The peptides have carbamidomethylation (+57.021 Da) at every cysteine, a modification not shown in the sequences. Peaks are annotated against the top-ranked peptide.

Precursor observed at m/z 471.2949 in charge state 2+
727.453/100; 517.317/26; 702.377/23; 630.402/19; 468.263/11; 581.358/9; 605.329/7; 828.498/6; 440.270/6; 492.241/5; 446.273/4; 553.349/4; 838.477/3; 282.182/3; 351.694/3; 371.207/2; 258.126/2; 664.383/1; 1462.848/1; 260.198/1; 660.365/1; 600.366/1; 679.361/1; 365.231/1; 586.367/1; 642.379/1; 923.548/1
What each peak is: 260.20 -> y2 +IK, 446.27 -> y3 +W, 517.32 -> y4 +A, 630.40 -> y5 +I, 727.45 -> y6 +P, 828.50 -> y7 +T, 664.38 -> b6-H2O, 258.13 -> internal AW, 282.18 -> internal PIA, 371.21 -> internal IAW, 468.26 -> internal PIAW
Best hit: LTPIAWIK (99%)
Theoretical neutral mass: 940.5746 Da | Mass error: +0.7 ppm | Share of listed intensity explained: 72% | Precursor neutral mass: 940.575 Da | Residues the ladder does not order: I7-K8

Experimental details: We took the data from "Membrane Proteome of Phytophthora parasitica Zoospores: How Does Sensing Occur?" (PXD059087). This sample is of Phytophthora nicotianae origin. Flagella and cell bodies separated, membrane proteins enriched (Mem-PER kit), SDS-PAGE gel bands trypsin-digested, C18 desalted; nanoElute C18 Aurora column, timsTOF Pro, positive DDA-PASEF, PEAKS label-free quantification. Recorded for this sample: material: zoospore flagella membrane fraction; time: zoospore stage; medium: V8 liquid medium, then 2% water agar for 7 days, zoospores released in water; extract: membrane-enriched (Mem-PER), SDS-PAGE gel band in-gel tryptic digest. The digest was prepared with trypsin. Acquisition was done on timsTOF Pro.